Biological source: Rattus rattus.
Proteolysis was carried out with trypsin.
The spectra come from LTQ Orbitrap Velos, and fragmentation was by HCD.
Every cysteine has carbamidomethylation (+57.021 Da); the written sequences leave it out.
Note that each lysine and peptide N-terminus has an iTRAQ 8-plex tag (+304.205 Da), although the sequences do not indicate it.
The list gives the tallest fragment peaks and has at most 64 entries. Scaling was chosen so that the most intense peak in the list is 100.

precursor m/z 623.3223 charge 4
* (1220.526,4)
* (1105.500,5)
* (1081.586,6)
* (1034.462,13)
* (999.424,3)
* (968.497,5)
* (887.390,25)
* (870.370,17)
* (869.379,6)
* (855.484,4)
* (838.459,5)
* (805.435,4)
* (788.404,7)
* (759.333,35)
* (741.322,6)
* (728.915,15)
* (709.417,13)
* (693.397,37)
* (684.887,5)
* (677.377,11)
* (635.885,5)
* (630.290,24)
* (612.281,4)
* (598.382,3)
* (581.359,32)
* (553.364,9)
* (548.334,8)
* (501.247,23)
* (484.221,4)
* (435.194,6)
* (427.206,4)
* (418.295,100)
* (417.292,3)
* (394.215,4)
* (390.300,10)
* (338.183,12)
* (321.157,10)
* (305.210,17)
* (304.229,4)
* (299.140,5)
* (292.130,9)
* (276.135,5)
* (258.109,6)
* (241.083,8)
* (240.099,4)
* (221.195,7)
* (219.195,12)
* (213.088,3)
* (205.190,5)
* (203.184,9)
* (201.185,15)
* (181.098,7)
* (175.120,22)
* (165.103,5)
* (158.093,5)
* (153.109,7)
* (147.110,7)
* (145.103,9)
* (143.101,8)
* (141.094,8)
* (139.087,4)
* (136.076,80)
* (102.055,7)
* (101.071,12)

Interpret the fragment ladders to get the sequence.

In neutral form, the 4+ precursor at m/z 623.3223 has a mass of 2489.260 Da.

The y-ion series, read from the C-terminus, with a start of 19.018 (water plus a proton):
y1 175.120: +156.102 = R
y2 338.183: +163.063 = Y
y3 501.247: +163.064 = Y
y4 630.290: +129.043 = E
y5 759.333: +129.043 = E
y6 887.390: +128.057 = Q
y7 1034.462: +147.072 = F
y8 1105.500: +71.038 = A
y9 1220.526: +115.026 = D
Taking the last y ion from MH+ leaves 1269.74 = a gap, not read here

b series, read from the N-terminus, beginning at a proton (1.007):
b1 418.295: +417.288 = L/I with the terminal +304.21
b2 581.359: +163.064 = Y
b3 709.417: +128.058 = Q
b4 838.459: +129.042 = E

Across the two ladders, b 838.459 to the complement of y 1220.526: 432.29 = K(+304.21)

The assignment is LYQEKDAFQEEYYR, and calculation gives its mass as 2489.269 Da. These steps cannot tell L from I.

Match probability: 0.99
Fragment ions: immonium Q at 101.071; immonium E at 102.055; immonium Y at 136.076; y1-NH3 at 158.093; y1 at 175.120; internal-QE-H2O at 240.099; internal-QE at 258.109; internal-FQ at 276.135; internal-YQ at 292.130; cleaved tag at 305.210; y2-NH3 at 321.157; y2 at 338.183; a1 at 390.300; b1 at 418.295; y6-H2O^2 at 435.194; y3-NH3 at 484.221; y3 at 501.247; internal-KD at 548.334; a2 at 553.364; b2 at 581.359; y4-H2O at 612.281; y4 at 630.290; b5^2 at 635.885; internal-EKD at 677.377; b6-NH3^2 at 684.887; b6^2 at 693.397; b3 at 709.417; b7^2 at 728.915; y5-H2O at 741.322; y5 at 759.333; internal-QEKD at 805.435; b4 at 838.459; y6-H2O at 869.379; y6-NH3 at 870.370; y6 at 887.390; y7 at 1034.462; y8 at 1105.500; y9 at 1220.526